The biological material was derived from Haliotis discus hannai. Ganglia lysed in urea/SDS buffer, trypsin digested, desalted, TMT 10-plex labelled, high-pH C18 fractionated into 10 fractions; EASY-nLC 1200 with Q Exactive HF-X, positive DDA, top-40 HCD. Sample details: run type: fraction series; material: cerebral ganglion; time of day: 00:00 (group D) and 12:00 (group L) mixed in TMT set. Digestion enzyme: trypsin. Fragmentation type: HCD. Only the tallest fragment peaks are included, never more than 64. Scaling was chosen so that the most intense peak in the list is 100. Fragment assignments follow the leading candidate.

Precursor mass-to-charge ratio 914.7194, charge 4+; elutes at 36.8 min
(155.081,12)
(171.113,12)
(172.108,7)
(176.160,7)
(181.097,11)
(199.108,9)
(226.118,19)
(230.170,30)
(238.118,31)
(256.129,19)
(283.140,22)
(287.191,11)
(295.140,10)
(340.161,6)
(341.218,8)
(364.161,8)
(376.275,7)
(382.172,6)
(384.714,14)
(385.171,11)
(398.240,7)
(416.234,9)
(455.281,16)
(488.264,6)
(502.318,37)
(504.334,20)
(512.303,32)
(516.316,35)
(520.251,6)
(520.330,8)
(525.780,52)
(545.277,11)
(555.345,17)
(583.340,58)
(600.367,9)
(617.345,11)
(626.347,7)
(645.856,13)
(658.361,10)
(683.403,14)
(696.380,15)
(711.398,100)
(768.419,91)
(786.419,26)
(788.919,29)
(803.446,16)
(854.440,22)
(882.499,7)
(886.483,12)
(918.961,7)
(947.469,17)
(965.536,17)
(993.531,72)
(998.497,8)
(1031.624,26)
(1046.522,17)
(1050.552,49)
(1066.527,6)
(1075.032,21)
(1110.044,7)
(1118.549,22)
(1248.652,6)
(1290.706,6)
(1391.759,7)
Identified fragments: 711.40 [b6] | 768.42 [b7] | 993.53 [b9] | 583.34 [b5] | 1050.55 [b10] | 512.30 [b4] | 238.12 [internal GPT-H2O] | 230.17 [intact tag] | 283.14 [internal QGP] | 504.33 [y3] | 226.12 [internal PAG] | 256.13 [internal GPT] | 555.35 [a5] | 965.54 [a9] | 455.28 [b3] | 683.40 [a6] | 287.19 [b1] | 617.35 [internal SDGK[+229.1629]] | 385.17 [internal PTGE] | 376.28 [y1] | 340.16 [internal GPQG] | 1248.65 [b12]
Match: [+229.1629]-GPAGAQGPQGPTGLSGPTGEMGQTGSDGK[+229.1629]DGAK[+229.1629]
ID confidence: fairly high
Modifications: a TMT 6/10/11-plex tag on the N-terminus, a TMT 6/10/11-plex tag on K29 and a TMT 6/10/11-plex tag on K33; Chemical formula: C144[13C]12H254N41[15N]3O54S; Monoisotopic mass: 3654.8516 Da; Precursor mass error: -0.9 ppm; Explained intensity: 53%; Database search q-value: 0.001; Protein match: Type I collagen (A0A3G1ZIU1); Stretches of unproven order: P2-A3, P8-Q9, P11-T12, G13-D30, G31-A32